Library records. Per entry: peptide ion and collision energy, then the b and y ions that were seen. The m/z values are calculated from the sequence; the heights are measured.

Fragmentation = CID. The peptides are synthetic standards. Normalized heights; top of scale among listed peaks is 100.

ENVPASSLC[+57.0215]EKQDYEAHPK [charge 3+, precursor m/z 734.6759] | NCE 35
244.09 3 b2
244.17 3 y2
291.16 1 y5++
343.16 4 b3
372.69 1 y6++
381.22 1 y3
430.20 1 y7++
440.21 1 b4
452.26 1 y4
494.23 1 y8++
511.25 1 b5
558.28 2 y9++
581.30 1 y5
598.28 1 b6
622.80 1 y10++
672.32 1 b12++
685.32 1 b7
702.81 3 y11++
744.37 2 y6
759.36 2 y12++
798.40 1 b8
802.87 5 y13++
811.36 1 b14++
846.39 8 y14++
859.39 1 y7
875.88 1 b15++
881.91 5 y15++
930.43 100 y16++
958.43 1 b9
979.93 7 b17++
979.97 7 y17++
987.45 1 y8
1028.46 1 b18++
1036.99 1 y18++
1087.47 1 b10
1215.57 1 b11

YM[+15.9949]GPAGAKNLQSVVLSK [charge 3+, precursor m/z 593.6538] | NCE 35
174.12 1 y3++
223.65 1 y4++
234.14 2 y2
273.19 1 y5++
311.11 13 b2
347.23 3 y3
368.13 3 b3
380.73 1 y7++
396.69 1 b8++
437.27 2 y8++
446.30 4 y4
453.71 1 b9++
465.18 1 b4
494.30 1 y9++
510.25 4 b10++
536.22 2 b5
545.37 5 y5
558.34 3 y10++
574.28 5 b11++
617.80 1 b12++
622.37 7 y12++
632.40 13 y6
657.89 3 y13++
664.28 3 b7
667.33 1 b13++
706.42 21 y14++
716.87 3 b14++
734.93 100 y15++
760.46 10 y7
773.41 1 b15++
792.37 2 b8
808.45 11 y16++
816.92 1 b16++
873.54 2 y8
906.41 1 b9
987.58 3 y9
1019.50 1 b10
1115.68 1 y10
1147.56 1 b11
1234.59 1 b12
1243.74 1 y12
1333.66 1 b13

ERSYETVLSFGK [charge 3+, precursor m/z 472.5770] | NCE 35
143.58 1 b2++
147.11 1 y1
176.10 1 y3++
187.10 1 b3++
204.13 1 y2
219.62 1 y4++
268.63 1 b4++
276.16 13 y5++
286.15 1 b2
325.70 12 y6++
333.15 4 b5++
351.20 9 y3
373.18 2 b3
376.22 8 y7++
383.67 12 b6++
433.21 46 b7++
438.23 39 y4
440.74 4 y8++
489.75 18 b8++
522.27 1 y9++
533.26 11 b9++
536.25 2 b4
551.32 100 y5
606.80 1 b10++
635.31 2 b11++
643.84 1 y11++
650.39 11 y6
665.29 13 b5
751.43 4 y7
766.34 10 b6
865.41 7 b7
880.48 1 y8
978.49 1 b8
1043.54 1 y9
1065.52 1 b9

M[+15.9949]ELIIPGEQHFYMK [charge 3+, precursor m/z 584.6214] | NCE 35
221.11 2 y3++
277.09 21 b2
278.15 2 y2
363.18 2 y5++
390.17 31 b3
427.20 7 y6++
441.22 5 y3
503.25 19 b4
520.24 9 y8++
568.76 100 y9++
588.29 2 y4
616.34 9 b5
625.31 64 y10++
656.32 3 b11++
681.85 83 y11++
713.39 1 b6
725.34 5 y5
737.86 4 b12++
738.39 44 y12++
802.91 7 y13++
803.38 10 b13++
853.40 4 y6
899.45 3 b8
982.45 1 y7
1027.51 1 b9
1039.47 3 y8
1136.52 15 y9
1249.60 1 y10